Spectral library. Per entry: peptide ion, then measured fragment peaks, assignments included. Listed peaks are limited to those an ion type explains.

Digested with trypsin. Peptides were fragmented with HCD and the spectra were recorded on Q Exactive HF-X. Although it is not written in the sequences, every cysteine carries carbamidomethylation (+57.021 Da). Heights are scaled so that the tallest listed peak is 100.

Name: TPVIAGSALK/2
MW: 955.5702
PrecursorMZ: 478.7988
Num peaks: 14
129.104 25 y(1)-H2O
130.088 17 y(1)-NH3
147.115 34 y(1)
171.115 43 a(2)
199.111 37 b(2)
260.200 13 y(2)
287.139 11 internal-AGSA
298.180 32 b(3)
310.216 11 internal-PVI
428.274 39 y(9)^2+
475.294 23 y(5)
546.332 84 y(6)
659.418 100 y(7)
758.487 44 y(8)
Reliability: 99%

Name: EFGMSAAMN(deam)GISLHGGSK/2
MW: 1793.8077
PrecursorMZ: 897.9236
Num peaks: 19
104.055 47 imm(M)
129.104 55 y(1)-H2O
147.115 31 y(1)
249.127 46 a(2)
259.112 45 b(2)-H2O
316.133 24 b(3)-H2O
334.144 85 b(3)
348.193 65 y(4)
447.175 23 b(4)-H2O
485.254 66 y(5)
534.210 24 b(5)-H2O
676.285 29 b(7)-H2O
685.373 65 y(7)
855.480 75 y(9)
970.507 100 y(10)
1101.549 77 y(11)
1172.588 85 y(12)
1243.628 44 y(13)
1330.658 59 y(14)
Reliability: 99%

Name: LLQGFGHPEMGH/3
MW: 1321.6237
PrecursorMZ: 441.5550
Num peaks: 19
101.073 23 imm(Q)
110.073 87 imm(H)
120.083 24 imm(F)
156.079 81 y(1)
186.090 9 internal-QG
195.090 16 y(2)-H2O
199.183 100 a(2)
213.101 32 y(2)
227.179 21 b(2)
242.154 27 internal-LQ
285.625 11 y(5)^2+
344.143 27 y(3)
354.154 11 y(6)^2+
382.666 12 y(7)^2+
399.182 9 internal-GFGH
484.712 23 y(9)^2+
539.738 19 y(10)-H2O^2+
540.231 40 y(10)-NH3^2+
570.242 87 y(5)
Reliability: 99%

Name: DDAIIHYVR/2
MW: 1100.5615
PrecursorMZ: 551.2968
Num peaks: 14
110.073 15 imm(H)
136.078 28 imm(Y)
175.122 39 y(1)
231.065 47 b(2)
274.106 12 a(3)
287.662 26 y(4)^2+
302.103 100 b(3)
344.205 17 y(5)^2+
415.188 21 b(4)
436.269 15 y(7)^2+
437.257 29 y(3)
574.318 80 y(4)
687.403 88 y(5)
800.491 21 y(6)
Reliability: 99%